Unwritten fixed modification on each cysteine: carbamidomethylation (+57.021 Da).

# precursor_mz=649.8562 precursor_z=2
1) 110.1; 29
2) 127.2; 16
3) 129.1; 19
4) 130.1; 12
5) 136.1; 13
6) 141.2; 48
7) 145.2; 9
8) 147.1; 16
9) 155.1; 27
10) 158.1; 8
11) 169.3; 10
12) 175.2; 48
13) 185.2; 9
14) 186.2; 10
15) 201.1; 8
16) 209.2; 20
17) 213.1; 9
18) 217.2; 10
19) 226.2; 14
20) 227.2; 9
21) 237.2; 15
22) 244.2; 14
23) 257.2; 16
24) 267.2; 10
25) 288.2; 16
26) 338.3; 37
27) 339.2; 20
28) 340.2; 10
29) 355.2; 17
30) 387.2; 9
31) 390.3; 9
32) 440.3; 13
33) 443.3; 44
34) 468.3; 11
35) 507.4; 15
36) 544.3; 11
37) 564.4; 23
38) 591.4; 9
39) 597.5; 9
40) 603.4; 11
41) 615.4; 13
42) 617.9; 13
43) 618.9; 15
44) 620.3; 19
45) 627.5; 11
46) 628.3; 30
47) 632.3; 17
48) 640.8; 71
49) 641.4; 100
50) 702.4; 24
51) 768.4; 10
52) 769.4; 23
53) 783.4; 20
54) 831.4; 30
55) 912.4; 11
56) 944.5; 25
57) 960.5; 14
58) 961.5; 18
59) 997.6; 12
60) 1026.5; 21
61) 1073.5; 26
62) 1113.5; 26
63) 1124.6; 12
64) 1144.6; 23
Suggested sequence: (+26)-KAELESAALNAR
Conf.: 85%
Error: -0.9 ppm; Matched intensity: 35%; Cleavages seen: 8 of 11; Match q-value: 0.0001; Precursor neutral mass: 1297.698 Da
Peak assignments: precursor-H2O++ (640.8); y1+ (175.2); b3-NH3+ (338.3); y8+ (831.4); b1+ (155.1); y10+ (1073.5); y9+ (944.5); y7+ (702.4); y11+ (1144.6); b2-NH3+ (209.2); b3+ (355.2); b2+ (226.2); y6+ (615.4); a4+ (440.3); b11+ (1124.6); y5+ (544.3); b4+ (468.3); y1-NH3+ (158.1)

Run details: The sample material stems from Salmonella phage SPN3US. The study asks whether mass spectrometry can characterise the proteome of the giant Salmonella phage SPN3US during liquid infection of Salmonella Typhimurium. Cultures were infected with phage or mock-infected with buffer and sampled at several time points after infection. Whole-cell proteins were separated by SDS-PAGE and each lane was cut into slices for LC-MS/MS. Sample conditions: material: cells; medium: M9CA medium with glucose. Proteins were digested with trypsin. Run on Orbitrap Fusion Lumos. Fragment m/z values are accurate only to about 0.5.